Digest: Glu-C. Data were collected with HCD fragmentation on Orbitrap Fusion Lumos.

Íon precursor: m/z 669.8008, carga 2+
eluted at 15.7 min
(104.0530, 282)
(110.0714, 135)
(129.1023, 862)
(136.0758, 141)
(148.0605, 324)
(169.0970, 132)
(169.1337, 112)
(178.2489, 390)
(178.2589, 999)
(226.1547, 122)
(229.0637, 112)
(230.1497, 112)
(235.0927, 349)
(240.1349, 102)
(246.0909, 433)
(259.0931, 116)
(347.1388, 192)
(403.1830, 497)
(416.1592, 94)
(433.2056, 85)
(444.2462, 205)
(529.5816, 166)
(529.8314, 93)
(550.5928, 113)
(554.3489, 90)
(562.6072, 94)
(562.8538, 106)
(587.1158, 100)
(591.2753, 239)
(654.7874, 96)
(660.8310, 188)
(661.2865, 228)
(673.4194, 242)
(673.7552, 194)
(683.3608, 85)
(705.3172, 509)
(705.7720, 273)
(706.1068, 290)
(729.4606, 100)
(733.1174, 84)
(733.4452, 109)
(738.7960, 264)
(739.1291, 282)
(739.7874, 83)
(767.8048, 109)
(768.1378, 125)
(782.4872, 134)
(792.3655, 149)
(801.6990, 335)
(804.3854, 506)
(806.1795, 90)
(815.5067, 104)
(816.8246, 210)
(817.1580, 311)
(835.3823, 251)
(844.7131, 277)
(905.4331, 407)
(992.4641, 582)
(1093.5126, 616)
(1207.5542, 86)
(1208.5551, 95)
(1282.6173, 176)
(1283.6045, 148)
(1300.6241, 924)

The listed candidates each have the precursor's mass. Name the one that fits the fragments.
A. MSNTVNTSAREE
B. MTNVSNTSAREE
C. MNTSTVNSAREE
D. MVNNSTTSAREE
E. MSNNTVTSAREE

MNTSTVNSAREE, candidate C. b and y ions that find a matching peak: 5 for A, 6 for B, 11 for C, 4 for D and 4 for E.

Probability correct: 99%
Assignments: M immonium 104.0530; y1 148.0605; b2-NH3 229.0637; b2 246.0909; y2-H2O 259.0931; b3 347.1388; b4-H2O 416.1592; y3 433.2056; y5 591.2753; p-NH3^2+ 661.2865; y6 705.3172; y7 804.3854; y8 905.4331; y9 992.4641; y10 1093.5126; y11 1207.5542; y11 iso1 1208.5551